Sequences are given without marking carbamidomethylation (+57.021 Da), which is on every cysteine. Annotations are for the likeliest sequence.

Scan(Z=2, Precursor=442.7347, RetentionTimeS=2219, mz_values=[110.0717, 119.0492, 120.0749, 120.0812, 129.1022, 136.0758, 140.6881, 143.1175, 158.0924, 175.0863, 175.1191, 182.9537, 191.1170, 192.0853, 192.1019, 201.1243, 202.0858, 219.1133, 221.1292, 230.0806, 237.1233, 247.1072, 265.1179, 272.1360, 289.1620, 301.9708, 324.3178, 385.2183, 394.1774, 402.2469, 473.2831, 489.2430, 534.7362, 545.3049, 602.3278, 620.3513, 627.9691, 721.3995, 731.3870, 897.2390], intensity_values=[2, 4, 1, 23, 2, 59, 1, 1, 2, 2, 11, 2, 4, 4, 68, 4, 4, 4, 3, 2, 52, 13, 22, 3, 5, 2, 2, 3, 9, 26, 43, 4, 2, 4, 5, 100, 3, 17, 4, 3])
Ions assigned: y1 +R 175.1191, y2 +N 289.1620, y3 +L 402.2469, y4 +A 473.2831, y5 +F 620.3513, y6 +T 721.3995, b2 +YT 265.1179, y1-17 158.0924, y2-17 272.1360, y3-17 385.2183, b2-18 247.1072, b3-18 394.1774, a2 237.1233, FA-28 internal 191.1170, FA internal 219.1133, imm. F 120.0812, imm. Y 136.0758
Plausible peptides:
* YTFALNR - confident
PTMs: none
Matched intensity: 75%
Precursor neutral mass: 883.455 Da
Stretches of unproven order: none

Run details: Sample organism: Homo sapiens. Peptides were fragmented with HCD.